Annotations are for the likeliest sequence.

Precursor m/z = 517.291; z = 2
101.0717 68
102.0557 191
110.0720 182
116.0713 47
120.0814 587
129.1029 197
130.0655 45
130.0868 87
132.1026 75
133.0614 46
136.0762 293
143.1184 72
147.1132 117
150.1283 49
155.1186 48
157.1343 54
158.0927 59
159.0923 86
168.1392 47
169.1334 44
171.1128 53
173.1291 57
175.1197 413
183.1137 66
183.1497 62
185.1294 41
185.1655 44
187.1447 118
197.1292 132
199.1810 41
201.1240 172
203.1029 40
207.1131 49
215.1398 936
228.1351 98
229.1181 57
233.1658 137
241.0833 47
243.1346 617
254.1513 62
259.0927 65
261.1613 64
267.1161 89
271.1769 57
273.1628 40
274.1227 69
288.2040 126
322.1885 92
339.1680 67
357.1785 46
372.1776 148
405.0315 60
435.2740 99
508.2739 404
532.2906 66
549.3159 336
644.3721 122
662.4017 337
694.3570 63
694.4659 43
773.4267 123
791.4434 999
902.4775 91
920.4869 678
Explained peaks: y1 at 175.12 | y2 at 322.19 | y3 at 435.27 | y5 at 549.32 | y6 at 662.40 | y7 at 791.44 | y8 at 920.49 | b2 at 243.13 | b3 at 372.18 | y1-NH3 at 158.09 | y5-NH3 at 532.29 | y7-H2O at 773.43 | y8-H2O at 902.48 | a2 at 215.14 | LG-CO internal at 143.12 | LG internal at 171.11 | LGG internal at 228.14 | LF-CO internal at 233.17 | EE-H2O internal at 241.08 | EE internal at 259.09 | LF internal at 261.16 | ELGG internal at 357.18 | imm E at 102.06 | imm F at 120.08
Match: LEELGGLFR
Confidence in the match: 0.99
Mods: none | Chemical formula: C47H76N12O14 | Bonds covered: 7 of 8 | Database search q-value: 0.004 | From protein: Ribosome biogenesis protein BMS1 homolog (BMS1, Q14692) | Residues: 709-717 | Species: Homo sapiens | Stretches of unproven order: none

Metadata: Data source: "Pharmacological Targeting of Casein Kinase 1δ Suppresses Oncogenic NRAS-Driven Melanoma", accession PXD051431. The specimen is from Homo sapiens. Experimental condition: strain: SK-MEL-103; material: cells; treatment: bait: FLAG-S-NRAS Q61R; extract: tandem affinity purification (anti-FLAG then S-protein). Digestion was done with trypsin. Spectra were recorded on Q Exactive using HCD fragmentation.